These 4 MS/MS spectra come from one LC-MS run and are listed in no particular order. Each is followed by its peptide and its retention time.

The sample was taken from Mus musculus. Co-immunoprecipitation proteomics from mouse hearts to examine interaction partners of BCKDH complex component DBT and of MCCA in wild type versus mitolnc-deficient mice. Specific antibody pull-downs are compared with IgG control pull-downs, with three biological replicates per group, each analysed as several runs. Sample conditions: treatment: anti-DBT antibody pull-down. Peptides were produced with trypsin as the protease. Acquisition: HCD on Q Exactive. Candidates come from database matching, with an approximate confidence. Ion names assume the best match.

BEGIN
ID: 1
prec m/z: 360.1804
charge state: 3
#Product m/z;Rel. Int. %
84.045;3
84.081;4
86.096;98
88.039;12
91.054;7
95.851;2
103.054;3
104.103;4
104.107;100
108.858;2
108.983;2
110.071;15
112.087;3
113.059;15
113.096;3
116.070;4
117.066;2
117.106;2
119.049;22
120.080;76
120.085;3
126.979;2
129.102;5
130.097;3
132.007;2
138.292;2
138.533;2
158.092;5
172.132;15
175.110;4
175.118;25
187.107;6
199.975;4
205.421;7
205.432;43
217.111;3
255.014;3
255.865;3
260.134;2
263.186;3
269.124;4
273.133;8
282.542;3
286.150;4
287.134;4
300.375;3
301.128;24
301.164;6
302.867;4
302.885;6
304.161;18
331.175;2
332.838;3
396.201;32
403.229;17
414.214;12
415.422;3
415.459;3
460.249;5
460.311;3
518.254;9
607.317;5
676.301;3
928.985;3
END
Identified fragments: 175.12 y1 | 304.16 y2 | 403.23 y3 | 518.25 y4 | 301.13 b2 | 414.21 b3 | 676.30 b5 | 158.09 y1-NH3 | 286.15 y2-H2O | 287.13 y2-NH3 | 396.20 b3-H2O | 273.13 a2 | 86.10 L/I immonium | 88.04 D immonium | 110.07 H immonium | 112.09 R-NH3 immonium | 120.08 F immonium
Rank 1: HYLFDVQ[Deamidated]R
Est. probability: 0.99
Elution time: 20.0 minutes

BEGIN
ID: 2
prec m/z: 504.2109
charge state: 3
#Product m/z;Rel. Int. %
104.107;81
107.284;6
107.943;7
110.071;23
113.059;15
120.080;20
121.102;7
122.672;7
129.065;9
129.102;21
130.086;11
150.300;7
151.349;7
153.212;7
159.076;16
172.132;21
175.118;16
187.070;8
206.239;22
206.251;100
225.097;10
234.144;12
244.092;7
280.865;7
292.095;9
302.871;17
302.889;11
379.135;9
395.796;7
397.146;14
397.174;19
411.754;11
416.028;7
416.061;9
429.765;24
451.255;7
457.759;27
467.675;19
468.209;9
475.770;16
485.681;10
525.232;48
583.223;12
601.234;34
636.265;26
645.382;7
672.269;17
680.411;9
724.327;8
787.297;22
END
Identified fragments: 234.14 y2 | 397.17 y3 | 468.21 y4 | 525.23 y5 | 724.33 y7 | 225.10 b2 | 397.15 b4 | 601.23 b6 | 672.27 b7 | 787.30 b8 | 129.10 y1-H2O | 130.09 y1-NH3 | 636.27 y6-NH3 | 379.14 b4-H2O | 583.22 b6-H2O | 244.09 internal GAD | 292.10 internal GAM[Dioxidation] | 110.07 H immonium | 120.08 F immonium
Rank 1: HSGDFGADAQGAM[Dioxidation]SK
Est. probability: 0.90
Elution time: 8.5 minutes

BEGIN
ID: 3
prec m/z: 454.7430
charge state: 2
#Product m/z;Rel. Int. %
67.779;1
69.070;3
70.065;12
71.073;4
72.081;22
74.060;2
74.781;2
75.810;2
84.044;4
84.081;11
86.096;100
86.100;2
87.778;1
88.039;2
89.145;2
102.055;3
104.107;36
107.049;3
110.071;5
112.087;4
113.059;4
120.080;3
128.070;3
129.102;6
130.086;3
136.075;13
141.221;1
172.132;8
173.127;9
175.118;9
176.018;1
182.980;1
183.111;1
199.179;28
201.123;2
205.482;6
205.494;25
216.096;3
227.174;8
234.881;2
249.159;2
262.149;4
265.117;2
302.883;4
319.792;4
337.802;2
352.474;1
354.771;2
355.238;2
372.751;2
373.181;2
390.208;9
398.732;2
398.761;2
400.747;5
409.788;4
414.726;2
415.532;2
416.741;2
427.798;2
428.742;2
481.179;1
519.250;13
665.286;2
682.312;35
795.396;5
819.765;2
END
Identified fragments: 175.12 y1 | 390.21 y3 | 519.25 y4 | 682.31 y5 | 795.40 y6 | 227.17 b2 | 373.18 y3-NH3 | 665.29 y5-NH3 | 199.18 a2 | 216.10 internal SQ | 84.04 E-H2O immonium | 86.10 L/I immonium | 102.06 E immonium | 112.09 R-NH3 immonium | 136.08 Y immonium
Rank 1: ILYESQR
Est. probability: 0.85
Competing matches: something else (prob. 0.15)
Elution time: 10.7 minutes

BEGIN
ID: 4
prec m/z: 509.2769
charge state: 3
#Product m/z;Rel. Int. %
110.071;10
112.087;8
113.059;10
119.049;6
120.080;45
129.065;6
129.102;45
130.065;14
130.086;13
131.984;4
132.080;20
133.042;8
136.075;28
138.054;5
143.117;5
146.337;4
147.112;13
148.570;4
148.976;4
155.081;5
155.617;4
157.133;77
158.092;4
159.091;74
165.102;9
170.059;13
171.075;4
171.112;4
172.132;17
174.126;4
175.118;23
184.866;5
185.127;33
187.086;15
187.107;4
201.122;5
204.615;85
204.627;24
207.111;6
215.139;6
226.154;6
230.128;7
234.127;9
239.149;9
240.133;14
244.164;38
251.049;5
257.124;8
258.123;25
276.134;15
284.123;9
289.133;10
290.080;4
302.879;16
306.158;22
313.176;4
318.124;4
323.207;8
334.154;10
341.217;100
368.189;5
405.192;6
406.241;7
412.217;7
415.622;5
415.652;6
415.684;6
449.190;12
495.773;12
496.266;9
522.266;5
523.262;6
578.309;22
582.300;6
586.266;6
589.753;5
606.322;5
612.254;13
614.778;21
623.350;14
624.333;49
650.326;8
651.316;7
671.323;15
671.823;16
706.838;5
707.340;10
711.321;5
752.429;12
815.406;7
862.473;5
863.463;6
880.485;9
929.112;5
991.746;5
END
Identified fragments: 147.11 y1 | 244.16 y2 | 341.22 y3 | 171.11 y3 2+ | 624.33 y6 | 752.43 y7 | 880.49 y8 | 578.31 y10 2+ | 185.13 b2 | 129.10 y1-H2O | 130.09 y1-NH3 | 226.15 y2-H2O | 323.21 y3-H2O | 863.46 y8-NH3 | 496.27 y9-NH3 2+ | 157.13 a2 | 284.12 internal PGQ[Deamidated] | 405.19 internal AWF | 412.22 internal KPGQ[Deamidated] | 120.08 F immonium | 159.09 W immonium
Rank 1: LAWFQQKPGQ[Deamidated]PPK
Est. probability: 0.95
Elution time: 19.8 minutes